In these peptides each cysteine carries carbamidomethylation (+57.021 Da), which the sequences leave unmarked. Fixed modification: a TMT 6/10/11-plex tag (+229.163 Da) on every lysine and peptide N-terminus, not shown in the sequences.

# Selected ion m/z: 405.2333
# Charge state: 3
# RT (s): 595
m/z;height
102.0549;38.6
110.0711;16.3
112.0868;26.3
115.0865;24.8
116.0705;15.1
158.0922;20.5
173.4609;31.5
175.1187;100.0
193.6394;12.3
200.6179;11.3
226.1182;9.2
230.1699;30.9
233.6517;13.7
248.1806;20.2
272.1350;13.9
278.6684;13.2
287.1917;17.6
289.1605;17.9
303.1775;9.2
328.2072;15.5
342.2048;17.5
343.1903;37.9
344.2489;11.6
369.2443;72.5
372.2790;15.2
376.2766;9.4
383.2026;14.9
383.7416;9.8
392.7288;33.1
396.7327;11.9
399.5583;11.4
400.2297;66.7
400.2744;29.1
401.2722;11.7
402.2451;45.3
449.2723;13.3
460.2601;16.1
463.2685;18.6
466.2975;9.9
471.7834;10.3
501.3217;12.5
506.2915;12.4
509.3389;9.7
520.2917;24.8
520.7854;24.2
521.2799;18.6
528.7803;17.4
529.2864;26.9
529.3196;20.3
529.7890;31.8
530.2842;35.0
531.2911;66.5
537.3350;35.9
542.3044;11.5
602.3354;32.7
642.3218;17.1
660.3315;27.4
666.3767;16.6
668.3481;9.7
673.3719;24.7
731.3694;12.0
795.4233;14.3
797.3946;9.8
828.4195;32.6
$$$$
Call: RPAEELNR
Match confidence: 99%
Modified residues: only the fixed ones; Calculated monoisotopic mass: 1212.6778 Da; Bonds covered: 7 of 7; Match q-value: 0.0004; Protein: Probable ATP-dependent RNA helicase DDX43 (DDX43, Q9NXZ2); Protein positions: 30-37; Order taken from the database: none
Fragment matches:
Imm-E: 102.0549
Imm-R-NH3: 112.0868
y1-NH3: 158.0922
y1: 175.1187
b1++: 193.6394
whole tag: 230.1699
b2-NH3++: 233.6517
y2-NH3: 272.1350
y2: 289.1605
b4++: 342.2048
parent-NH3+++: 399.5583
y3: 402.2451
b6++: 463.2685
b2-NH3: 466.2975
b7++: 520.2917
y4: 531.2911
b3-NH3: 537.3350
y5-H2O: 642.3218
y5: 660.3315
b4-NH3: 666.3767
y6: 731.3694
b5-NH3: 795.4233
y7: 828.4195

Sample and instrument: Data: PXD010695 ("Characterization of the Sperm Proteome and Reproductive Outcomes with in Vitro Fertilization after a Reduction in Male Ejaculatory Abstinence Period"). The specimen is from Homo sapiens. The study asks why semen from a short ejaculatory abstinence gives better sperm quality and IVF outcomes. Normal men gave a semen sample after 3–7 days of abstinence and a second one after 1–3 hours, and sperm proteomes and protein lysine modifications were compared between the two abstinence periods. Sample conditions: material: sperm from semen; clinical group: normal. The proteins were cleaved with trypsin. Spectra were recorded on Orbitrap Fusion using HCD fragmentation.